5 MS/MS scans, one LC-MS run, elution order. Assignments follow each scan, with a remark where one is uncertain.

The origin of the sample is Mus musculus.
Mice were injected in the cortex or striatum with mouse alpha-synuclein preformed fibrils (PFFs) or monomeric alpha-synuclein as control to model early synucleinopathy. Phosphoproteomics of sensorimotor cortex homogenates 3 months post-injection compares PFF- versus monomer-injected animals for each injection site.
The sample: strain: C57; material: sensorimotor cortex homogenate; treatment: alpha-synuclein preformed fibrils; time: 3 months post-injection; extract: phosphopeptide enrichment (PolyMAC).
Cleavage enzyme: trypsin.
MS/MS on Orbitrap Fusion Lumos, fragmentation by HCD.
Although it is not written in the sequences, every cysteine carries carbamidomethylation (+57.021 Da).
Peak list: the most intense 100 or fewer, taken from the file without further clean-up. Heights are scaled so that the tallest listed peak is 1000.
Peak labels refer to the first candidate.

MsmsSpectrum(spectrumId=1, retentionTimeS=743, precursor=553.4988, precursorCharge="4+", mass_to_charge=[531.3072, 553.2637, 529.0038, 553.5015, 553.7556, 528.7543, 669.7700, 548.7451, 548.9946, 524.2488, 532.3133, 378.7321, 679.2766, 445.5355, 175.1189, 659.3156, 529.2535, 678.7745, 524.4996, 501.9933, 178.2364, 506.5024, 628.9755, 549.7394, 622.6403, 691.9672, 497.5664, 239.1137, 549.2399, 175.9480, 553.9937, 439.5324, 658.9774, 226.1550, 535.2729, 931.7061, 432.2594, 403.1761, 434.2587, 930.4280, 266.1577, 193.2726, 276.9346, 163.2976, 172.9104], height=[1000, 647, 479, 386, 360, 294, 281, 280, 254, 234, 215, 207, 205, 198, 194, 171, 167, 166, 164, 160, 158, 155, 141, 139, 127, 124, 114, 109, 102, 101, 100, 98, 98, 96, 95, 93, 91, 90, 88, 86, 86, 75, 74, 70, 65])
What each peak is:
y1 +R: 175.1189
y3 +MK: 434.2587
y4 +P: 531.3072
y4 2+: 266.1577
y6 2+ +PK: 378.7321
b2 +HT: 239.1137
b11-H3PO4 2+: 678.7745
parent-H3PO4 4+: 528.7543
parent-H2O 4+: 548.7451
parent-NH3 4+: 548.9946
int. PK: 226.1550
parent-H3PO4 4+ M+1: 529.0038
parent-H3PO4 4+ M+2: 529.2535
y4 M+1: 532.3133
b11-H3PO4 2+ M+1: 679.2766
Peptide call: HTCSNLERECS[Phospho]PKPMKR at M+1 (confidence 55%); else HTCS[Phospho]NLERECSPKPMKR at M+1 (confidence 30%)
Positional isomers that this scan does not fully resolve.
From protein: Clavesin-1 (Clvs1, Q9D4C9); Position in protein: 310-326

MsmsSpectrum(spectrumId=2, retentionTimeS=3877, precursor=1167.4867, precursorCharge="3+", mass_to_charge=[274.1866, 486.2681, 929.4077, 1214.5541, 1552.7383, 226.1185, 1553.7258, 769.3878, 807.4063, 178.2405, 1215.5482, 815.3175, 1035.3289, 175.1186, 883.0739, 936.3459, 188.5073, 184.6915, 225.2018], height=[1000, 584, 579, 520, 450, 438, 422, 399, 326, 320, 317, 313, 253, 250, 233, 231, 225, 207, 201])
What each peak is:
y1 +R: 175.1186
y2 +V: 274.1866
y4 +PD: 486.2681
y7 +PGE: 769.3878
y8 +C: 929.4077
y11 +GLD: 1214.5541
y14 +PQL: 1552.7383
b8: 815.3175
int. PQ: 226.1185
y11 M+1: 1215.5482
Peptide call: SGPAEEEDVPGS[Phospho]PCPDAGDPQLGLDCPGEPDVR at M+1 (confidence 85%)
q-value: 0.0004; From protein: PH and SEC7 domain-containing protein 2 (Psd2, Q6P1I6); Position in protein: 99-131; Order not shown by the fragments: S1-D8, V9-D19, P20-L22, G23-D25, P27-E29, P30-D31

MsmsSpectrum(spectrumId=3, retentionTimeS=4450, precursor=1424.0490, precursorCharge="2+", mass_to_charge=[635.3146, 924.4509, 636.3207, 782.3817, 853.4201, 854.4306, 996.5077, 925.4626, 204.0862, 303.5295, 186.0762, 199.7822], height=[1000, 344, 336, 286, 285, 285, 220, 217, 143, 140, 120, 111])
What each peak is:
y5: 635.3146
y6 +F: 782.3817
y7 +A: 853.4201
y8 +A: 924.4509
y5 M+1: 636.3207
y7 M+1: 854.4306
y8 M+1: 925.4626
Peptide call: AQNS[Phospho]TDS[Phospho]AAEEEEEAEAAAFPEAYR at M+1 (confidence 25%); else AQNST[Phospho]DS[Phospho]AAEEEEEAEAAAFPEAYR at M+1 (confidence 15%); else AQNS[Phospho]T[Phospho]DSAAEEEEEAEAAAFPEAYR at M+1 (confidence 15%)
Positional isomers that this scan does not fully resolve.

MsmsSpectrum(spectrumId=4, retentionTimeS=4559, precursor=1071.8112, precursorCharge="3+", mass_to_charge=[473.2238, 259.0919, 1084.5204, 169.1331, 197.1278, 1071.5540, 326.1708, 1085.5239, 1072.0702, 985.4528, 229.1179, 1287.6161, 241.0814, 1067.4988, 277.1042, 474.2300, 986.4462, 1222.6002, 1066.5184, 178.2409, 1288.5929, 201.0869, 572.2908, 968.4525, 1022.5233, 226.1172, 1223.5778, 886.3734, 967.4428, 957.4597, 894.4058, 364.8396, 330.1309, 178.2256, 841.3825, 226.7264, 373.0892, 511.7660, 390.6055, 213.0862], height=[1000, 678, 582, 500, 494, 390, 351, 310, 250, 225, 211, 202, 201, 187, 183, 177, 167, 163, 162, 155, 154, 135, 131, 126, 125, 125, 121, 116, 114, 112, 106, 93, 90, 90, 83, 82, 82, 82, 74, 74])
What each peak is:
y2 +EE: 277.1042
y4 +PV: 473.2238
y5 +V: 572.2908
y17 2+: 967.4428
b2 +AE: 201.0869
b3 +E: 330.1309
y2-H2O: 259.0919
int. PVE: 326.1708
y4 M+1: 474.2300
Peptide call: AEEAAQENASDYLAIPS[Phospho]ENKENSVVPVEE at M+1 (confidence 20%); else AEEAAQENAS[Phospho]DYLAIPSENKENSVVPVEE at M+1 (confidence 15%); else AEEAAQENASDYLAIPSENKENS[Phospho]VVPVEE at M+1 (confidence 10%); else AEEAAQENASDY[Phospho]LAIPSENKENSVVPVEE at M+1 (confidence 10%)
Positional isomers that this scan does not fully resolve.

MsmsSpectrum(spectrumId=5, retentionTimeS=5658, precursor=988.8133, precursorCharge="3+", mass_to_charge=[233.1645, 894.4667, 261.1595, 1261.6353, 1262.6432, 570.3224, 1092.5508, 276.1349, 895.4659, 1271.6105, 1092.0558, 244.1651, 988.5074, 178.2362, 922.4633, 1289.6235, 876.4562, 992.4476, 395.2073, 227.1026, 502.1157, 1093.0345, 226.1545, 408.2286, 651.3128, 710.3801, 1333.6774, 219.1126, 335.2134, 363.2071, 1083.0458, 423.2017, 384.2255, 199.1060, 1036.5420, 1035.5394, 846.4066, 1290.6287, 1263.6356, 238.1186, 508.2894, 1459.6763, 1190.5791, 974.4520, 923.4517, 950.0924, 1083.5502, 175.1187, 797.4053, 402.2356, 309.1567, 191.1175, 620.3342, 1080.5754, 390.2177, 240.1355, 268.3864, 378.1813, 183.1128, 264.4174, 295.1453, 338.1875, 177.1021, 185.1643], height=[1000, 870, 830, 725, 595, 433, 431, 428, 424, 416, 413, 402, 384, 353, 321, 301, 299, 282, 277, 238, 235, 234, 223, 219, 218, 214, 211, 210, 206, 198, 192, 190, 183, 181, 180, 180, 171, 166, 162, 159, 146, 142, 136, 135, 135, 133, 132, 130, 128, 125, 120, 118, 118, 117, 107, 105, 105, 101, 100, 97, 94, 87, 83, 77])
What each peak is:
y2 +PK: 244.1651
y4 +GT: 402.2356
y6 +PA: 570.3224
y10: 992.4476
b2 +FL: 261.1595
b3 +F: 408.2286
y2-H2O: 226.1545
y4-H2O: 384.2255
y8-H3PO4: 710.3801
y9-H3PO4: 797.4053
y10-H3PO4: 894.4667
y12-H3PO4: 1080.5754
y22-H3PO4 2+: 1092.0558
b3-H2O: 390.2177
a2: 233.1645
int. FAG: 276.1349
int. FAGF: 423.2017
y10-H3PO4 M+1: 895.4659
y22-H3PO4 2+ M+1: 1092.5508
Peptide call: FLFAGFPGTFSLQDKESVPSAS[Phospho]PAGTPK at M+1 (confidence 85%); else FLFAGFPGTFSLQDKESVPS[Phospho]ASPAGTPK at M+1 (confidence 5%)
Positional isomers that this scan does not fully resolve.
From protein: Vacuolar protein sorting 13D (Vps13d, B1ART2); Position in protein: 2059-2086; Order not shown by the fragments: F1-L2, A4-V18, P19-S22, P23-A24, G25-T26, P27-K28